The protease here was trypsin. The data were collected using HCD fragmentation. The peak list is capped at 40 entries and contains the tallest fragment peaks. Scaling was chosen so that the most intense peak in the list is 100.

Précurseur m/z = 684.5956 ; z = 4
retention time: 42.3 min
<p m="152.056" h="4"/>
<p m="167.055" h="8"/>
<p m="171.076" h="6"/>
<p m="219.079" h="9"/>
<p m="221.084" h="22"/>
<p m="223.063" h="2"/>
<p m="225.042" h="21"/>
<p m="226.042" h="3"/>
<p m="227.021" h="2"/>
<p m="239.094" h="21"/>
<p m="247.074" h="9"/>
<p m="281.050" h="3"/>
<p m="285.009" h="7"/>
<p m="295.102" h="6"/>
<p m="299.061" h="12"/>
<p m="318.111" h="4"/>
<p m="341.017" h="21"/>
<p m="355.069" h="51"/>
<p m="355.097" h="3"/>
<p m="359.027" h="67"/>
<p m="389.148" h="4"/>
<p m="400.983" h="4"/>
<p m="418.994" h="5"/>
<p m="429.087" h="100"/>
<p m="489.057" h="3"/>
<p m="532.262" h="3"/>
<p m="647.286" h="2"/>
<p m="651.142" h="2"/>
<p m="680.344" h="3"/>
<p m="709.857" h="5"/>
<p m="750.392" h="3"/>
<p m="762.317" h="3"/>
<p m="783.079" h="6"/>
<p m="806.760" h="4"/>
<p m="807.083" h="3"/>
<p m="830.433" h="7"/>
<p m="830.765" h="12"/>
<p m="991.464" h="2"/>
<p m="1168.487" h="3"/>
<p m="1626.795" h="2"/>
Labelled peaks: {"830.765": "y23 3+ 13C", "219.079": "a2", "247.074": "b2", "830.433": "y23 3+", "783.079": "y21 3+", "709.857": "y13 2+", "389.148": "b4", "318.111": "b3", "806.760": "y22 3+", "532.262": "y4", "762.317": "y6", "680.344": "p-NH3 4+", "647.286": "y5", "991.464": "y8"}
Best hit: DMAAVQRTLM(ox)ALGSLAVTKN(deam)DGHYR
P(correct): 90%
Molecular formula: C115H191N35O38S2
Calculated mass: 2734.3531 Da
Intensity explained: 16%
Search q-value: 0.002